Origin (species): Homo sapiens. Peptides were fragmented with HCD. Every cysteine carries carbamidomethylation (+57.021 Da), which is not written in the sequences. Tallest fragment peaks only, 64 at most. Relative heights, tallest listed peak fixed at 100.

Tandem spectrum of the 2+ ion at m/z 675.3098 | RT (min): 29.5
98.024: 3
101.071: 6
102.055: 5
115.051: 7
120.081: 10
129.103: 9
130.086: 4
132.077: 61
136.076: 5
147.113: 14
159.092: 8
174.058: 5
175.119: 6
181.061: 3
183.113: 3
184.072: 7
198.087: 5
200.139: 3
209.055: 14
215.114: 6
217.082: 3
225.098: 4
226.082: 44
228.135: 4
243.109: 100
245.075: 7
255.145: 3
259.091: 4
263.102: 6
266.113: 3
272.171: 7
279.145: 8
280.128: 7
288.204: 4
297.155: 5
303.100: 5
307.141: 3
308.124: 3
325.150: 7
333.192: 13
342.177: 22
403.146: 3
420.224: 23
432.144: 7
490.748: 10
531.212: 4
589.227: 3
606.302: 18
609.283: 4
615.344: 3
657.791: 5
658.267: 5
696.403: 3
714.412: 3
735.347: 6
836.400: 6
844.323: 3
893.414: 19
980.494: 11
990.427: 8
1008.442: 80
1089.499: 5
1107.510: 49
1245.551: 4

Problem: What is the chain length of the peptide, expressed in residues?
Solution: A total of 11 residues.

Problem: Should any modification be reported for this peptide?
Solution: Yes, deamidation on N4.

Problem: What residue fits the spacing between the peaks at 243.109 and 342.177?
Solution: For a gap of 99.068, the match is valine (V), with residue mass 99.068.

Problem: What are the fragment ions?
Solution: 147.113 (y1 +K), 333.192 (y2 +W), 420.224 (y3 +S), 606.302 (y4 +W), 735.347 (y5 +E), 836.400 (y6 +T), 893.414 (y7 +G), 1008.442 (y8 +N(deam)), 1107.510 (y9 +V), 243.109 (b2 +NQ), 342.177 (b3 +V), 129.103 (y1-H2O), 130.086 (y1-NH3), 990.427 (y8-H2O), 1089.499 (y9-H2O), 609.283 (y10-H2O++), 225.098 (b2-H2O), 226.082 (b2-NH3), 325.150 (b3-NH3), 215.114 (a2), 200.139 (internal QV-CO), 228.135 (internal QV), 403.146 (internal N(deam)GTE), 101.071 (Imm-Q), 102.055 (Imm-E), 159.092 (Imm-W)

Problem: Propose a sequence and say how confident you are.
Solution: NQVN(deam)GTEWSWK
Conf.: secure
Alternatives: n/a

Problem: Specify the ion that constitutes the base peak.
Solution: The m/z 243.109 peak is b2, meaning the first 2 residues (NQ), charge 1+.

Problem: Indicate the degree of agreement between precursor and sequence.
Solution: The m/z calculates to 675.3097, so the error is +0.2 ppm.

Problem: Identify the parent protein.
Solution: Exportin-1 (XPO1, O14980), residues 482 to 492.